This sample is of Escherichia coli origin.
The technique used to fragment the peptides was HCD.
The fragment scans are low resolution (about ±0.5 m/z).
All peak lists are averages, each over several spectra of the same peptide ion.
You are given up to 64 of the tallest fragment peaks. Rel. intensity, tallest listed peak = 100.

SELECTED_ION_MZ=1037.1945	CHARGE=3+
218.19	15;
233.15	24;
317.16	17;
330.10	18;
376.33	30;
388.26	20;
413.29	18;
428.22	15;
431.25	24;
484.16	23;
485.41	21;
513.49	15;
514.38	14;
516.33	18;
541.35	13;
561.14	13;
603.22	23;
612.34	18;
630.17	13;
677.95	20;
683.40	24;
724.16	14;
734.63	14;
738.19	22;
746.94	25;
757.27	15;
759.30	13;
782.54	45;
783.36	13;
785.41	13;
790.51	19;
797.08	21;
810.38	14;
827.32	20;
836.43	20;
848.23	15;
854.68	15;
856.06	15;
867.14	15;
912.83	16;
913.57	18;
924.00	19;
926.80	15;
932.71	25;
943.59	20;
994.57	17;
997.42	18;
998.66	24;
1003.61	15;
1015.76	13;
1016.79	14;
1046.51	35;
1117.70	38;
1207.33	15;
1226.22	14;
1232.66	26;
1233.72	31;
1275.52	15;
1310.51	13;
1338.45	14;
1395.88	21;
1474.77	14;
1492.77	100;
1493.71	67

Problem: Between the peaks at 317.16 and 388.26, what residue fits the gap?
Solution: They sit 71.10 apart, and that matches alanine (A) (residue mass 71.04).

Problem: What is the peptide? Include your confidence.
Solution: AKDVVVAVGSNFTTLDPYDANDTLSQAVAK - 99%

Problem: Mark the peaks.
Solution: 218.19 is y(2); 317.16 is y(3); 388.26 is y(4); 516.33 is y(5); 603.22 is y(6); 932.71 is y(9); 1046.51 is y(10); 1117.70 is y(11); 1232.66 is y(12); 1395.88 is y(13); 1492.77 is y(14); 746.94 is y(14)^2; 513.49 is b(5); 612.34 is b(6); 683.40 is b(7); 782.54 is b(8); 997.42 is b(19)^2; 1474.77 is y(14)-H2O; 783.36 is b(8) iso1; 1493.71 is y(14) iso1

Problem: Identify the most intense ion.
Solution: The signal at m/z 1492.77 corresponds to y(14), namely the last 14 residues (PYDANDTLSQAVAK), charge 1+.

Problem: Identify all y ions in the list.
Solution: y2, y3, y4, y5, y6, y9, y10, y11, y12, y13 and y14.

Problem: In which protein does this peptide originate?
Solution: Glutathione-binding protein GsiB (gsiB, P75797), residues 27 to 56.

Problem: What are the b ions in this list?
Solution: b5, b6, b7, b8 and b19.